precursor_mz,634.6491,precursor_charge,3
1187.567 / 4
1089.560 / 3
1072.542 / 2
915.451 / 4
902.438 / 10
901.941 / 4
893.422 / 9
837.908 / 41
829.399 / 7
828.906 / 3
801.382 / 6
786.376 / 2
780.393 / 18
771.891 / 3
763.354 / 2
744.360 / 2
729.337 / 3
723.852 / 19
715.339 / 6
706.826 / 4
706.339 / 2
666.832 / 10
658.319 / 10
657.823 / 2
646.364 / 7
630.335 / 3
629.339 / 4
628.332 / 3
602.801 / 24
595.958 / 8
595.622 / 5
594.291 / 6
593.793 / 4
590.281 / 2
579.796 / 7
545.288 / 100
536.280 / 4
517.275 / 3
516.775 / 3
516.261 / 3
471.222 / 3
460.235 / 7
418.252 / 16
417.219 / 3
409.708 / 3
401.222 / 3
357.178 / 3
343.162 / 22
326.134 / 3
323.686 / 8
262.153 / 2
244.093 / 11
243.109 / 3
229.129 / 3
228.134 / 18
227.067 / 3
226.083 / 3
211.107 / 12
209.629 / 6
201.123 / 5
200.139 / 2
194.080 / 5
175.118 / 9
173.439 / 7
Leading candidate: VQDLNQN(deam)GLTGDIDSRR, high, 99%
Modifications: deamidation on N7 | Elemental formula: C76H128N26O31 | Monoisotopic mass: 1900.9239 Da | Share of listed intensity explained: 86% | Backbone bonds with an ion: 13 of 16 | From protein: Outer membrane protein transport protein, Ompp1/FadL/TodX family (HMPREF0397_0080, D5RA45) | Protein positions: 244-260 | Residues whose order the peaks leave open: G11-D12, I13-D14, S15-R16
Peak annotations: 545.288 (y10^2); 837.908 (y15^2); 602.801 (y11^2); 343.162 (b3); 723.852 (y13^2); 780.393 (y14^2); 228.134 (b2); 418.252 (y3); 211.107 (b2-NH3); 244.093 (int QD); 902.438 (y8-NH3); 666.832 (y12^2); 658.319 (y12-NH3^2); 175.118 (y1); 893.422 (y16-NH3^2); 323.686 (y5^2); 829.399 (y15-NH3^2); 646.364 (y5); 460.235 (y8^2); 801.382 (y7-NH3); 715.339 (y13-NH3^2); 594.291 (y11-NH3^2); 209.629 (y3^2); 629.339 (y5-NH3); 1187.567 (y11-NH3); 593.793 (y11-H2O^2); 536.280 (y10-H2O^2); 901.941 (y16^2); 471.222 (int QDLN); 771.891 (y14-NH3^2); 1089.560 (y10); 243.109 (int NQ); 516.261 (y4-NH3); 517.275 (y9^2 M+1); 326.134 (b3-NH3); 357.178 (int QDL); 409.708 (y7^2); 401.222 (y3-NH3); 516.775 (y9^2); 828.906 (y15-H2O^2); 1072.542 (y10-NH3); 200.139 (a2); 744.360 (y6-NH3); 657.823 (y12-H2O^2)

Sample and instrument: Species of origin: Fusobacterium nucleatum subsp. nucleatum ATCC 23726. Recorded for this sample: strain: ATCC 23726. Digestion: trypsin. Which instrument and fragmentation? Orbitrap Fusion and HCD.